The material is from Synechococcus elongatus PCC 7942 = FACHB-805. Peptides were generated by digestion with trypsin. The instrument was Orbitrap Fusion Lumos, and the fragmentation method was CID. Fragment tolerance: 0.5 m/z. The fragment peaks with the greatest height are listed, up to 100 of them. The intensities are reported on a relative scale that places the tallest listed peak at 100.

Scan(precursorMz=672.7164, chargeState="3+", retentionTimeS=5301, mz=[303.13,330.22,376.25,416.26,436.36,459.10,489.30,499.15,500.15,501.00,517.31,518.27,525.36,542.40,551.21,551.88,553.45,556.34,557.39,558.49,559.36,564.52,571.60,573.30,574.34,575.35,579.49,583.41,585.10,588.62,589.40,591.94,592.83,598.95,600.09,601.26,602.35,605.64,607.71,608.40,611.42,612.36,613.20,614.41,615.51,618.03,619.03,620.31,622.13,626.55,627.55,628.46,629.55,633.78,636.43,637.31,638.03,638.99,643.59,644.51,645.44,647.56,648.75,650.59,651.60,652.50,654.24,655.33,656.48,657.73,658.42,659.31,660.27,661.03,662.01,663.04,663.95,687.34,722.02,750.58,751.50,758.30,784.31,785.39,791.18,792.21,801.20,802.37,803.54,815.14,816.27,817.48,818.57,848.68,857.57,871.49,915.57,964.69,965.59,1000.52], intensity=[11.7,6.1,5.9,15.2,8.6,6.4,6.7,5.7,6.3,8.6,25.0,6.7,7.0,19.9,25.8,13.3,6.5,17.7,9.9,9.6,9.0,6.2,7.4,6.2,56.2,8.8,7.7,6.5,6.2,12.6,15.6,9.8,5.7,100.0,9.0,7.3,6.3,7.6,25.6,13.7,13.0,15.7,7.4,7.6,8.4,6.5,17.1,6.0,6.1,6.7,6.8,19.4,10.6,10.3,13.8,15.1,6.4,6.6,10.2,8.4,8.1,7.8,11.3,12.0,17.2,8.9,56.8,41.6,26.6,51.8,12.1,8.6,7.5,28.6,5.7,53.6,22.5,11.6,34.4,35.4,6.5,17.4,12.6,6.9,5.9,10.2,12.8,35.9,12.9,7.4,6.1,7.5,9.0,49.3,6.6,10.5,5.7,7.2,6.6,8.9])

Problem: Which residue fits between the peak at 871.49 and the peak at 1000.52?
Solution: Spacing 129.03 -> glutamate (E), residue mass 129.04.

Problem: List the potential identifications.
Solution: [TMT6plex]-QGPVFLETIDLGTLQR (confidence 99%)

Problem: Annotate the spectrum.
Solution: {"303.13": "y2", "416.26": "y3", "517.31": "y4", "574.34": "y5", "687.34": "y6", "802.37": "y7", "915.57": "y8", "573.30": "y10^2+", "611.42": "b4", "871.49": "b6", "1000.52": "b7", "722.02": "b11^2+", "750.58": "b12^2+", "857.57": "b14^2+", "556.34": "y5-H2O", "598.95": "b9-H2O^2+", "848.68": "b14-H2O^2+", "330.22": "a1", "518.27": "y4 isotope", "575.35": "y5 isotope", "803.54": "y7 isotope"}

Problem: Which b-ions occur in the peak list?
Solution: b4, b6, b7, b11, b12 and b14.

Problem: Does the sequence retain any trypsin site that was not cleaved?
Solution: No missed sites.

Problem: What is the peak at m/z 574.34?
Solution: For m/z 574.34, the assignment is y5: the last 5 residues (GTLQR), charge 1+.